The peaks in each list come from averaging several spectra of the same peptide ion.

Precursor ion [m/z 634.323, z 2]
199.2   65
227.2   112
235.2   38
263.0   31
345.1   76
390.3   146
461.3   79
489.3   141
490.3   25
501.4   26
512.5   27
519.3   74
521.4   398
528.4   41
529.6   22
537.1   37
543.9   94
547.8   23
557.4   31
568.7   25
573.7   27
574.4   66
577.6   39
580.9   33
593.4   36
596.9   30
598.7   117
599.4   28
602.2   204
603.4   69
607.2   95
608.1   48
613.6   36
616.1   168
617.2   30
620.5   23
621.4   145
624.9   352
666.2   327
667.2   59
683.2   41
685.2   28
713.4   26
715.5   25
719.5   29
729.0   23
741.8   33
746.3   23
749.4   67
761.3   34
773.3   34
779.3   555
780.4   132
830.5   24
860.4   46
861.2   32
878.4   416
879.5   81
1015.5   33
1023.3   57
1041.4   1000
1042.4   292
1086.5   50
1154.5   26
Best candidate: ILYVLM[+15.9949]EHAY
Conf.: firm, 99%
Modifications: oxidation on M6
Theoretical neutral mass: 1266.6318 Da
Bonds covered: 8 of 9
Protein match: Putative glycine--tRNA ligase (grs1, Q10179)
Protein positions: 507-516
Order taken from the database: E7-H8
Ion assignments: a2 (199.2) | b2 (227.2) | a4 (461.3) | b4 (489.3) | b4 13C (490.3) | y4 (519.3) | y8^2 (521.4) | b9^2 (543.9) | a5 (574.4) | b5 (602.2) | precursor-H2O^2 (624.9) | y5 (666.2) | y5 13C (667.2) | b6 (749.4) | y6-H2O (761.3) | y6 (779.3) | y6 13C (780.4) | y7 (878.4) | y7 13C (879.5) | b8 (1015.5) | y8 (1041.4) | y8 13C (1042.4) | b9 (1086.5) | y9 (1154.5)

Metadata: Biological source: Schizosaccharomyces pombe. Method used for fragmentation: CID. Fragments were measured at unit resolution, so match them within 0.5 m/z.